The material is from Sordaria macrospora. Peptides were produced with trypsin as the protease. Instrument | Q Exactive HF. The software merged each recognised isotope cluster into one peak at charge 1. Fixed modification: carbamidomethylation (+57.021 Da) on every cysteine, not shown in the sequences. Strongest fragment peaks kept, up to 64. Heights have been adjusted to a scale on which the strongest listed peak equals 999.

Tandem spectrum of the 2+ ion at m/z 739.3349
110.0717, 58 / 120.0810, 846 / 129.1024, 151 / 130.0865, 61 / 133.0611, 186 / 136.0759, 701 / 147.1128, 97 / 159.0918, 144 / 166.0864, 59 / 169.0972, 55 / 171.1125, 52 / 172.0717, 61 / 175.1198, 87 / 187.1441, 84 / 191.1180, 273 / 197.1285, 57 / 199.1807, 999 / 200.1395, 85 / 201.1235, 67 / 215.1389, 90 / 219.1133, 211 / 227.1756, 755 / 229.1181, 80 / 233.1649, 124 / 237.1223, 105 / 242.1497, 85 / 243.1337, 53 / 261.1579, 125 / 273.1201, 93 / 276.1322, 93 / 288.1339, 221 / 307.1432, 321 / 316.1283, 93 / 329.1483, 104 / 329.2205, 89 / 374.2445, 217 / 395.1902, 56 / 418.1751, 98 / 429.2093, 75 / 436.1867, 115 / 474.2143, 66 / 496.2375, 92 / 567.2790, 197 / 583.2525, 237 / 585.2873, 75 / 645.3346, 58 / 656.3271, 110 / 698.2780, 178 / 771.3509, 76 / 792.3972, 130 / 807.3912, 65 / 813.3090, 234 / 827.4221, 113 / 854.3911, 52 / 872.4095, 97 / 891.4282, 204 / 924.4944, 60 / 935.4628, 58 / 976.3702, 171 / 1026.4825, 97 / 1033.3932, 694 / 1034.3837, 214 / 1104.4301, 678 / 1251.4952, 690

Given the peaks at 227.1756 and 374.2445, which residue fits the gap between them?
The peaks are 147.0689 apart, matching phenylalanine (F) with residue mass 147.0684.

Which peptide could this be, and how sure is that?
LLFAGYDDFECK
Conf.: 0.99

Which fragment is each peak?
imm(F) (120.0810); y1-H2O (129.1024); y1-NH3 (130.0865); imm(Y) (136.0759); y1 (147.1128); int FA-CO (191.1180); a2 (199.1807); int FA (219.1133); b2 (227.1756); int LF-CO (233.1649); int LF (261.1579); int FAG (276.1322); y2 (307.1432); b3 (374.2445); y3-H2O (418.1751); y3 (436.1867); y4 (583.2525); y5 (698.2780); y6 (813.3090); y7 (976.3702); y8 (1033.3932); y9 (1104.4301); y10 (1251.4952)

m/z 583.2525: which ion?
m/z 583.2525 is identified as y4, representing the last 4 residues (FECK), charge 1+.

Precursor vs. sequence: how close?
Theoretical m/z = 739.3370, thus error = -2.9 ppm.

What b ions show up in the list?
b2 and b3.

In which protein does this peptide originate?
Guanine nucleotide-binding protein subunit beta (SMACR_01876, A0A8S8ZVI2), residues 301 to 312; number of other genes with the same peptide: 1.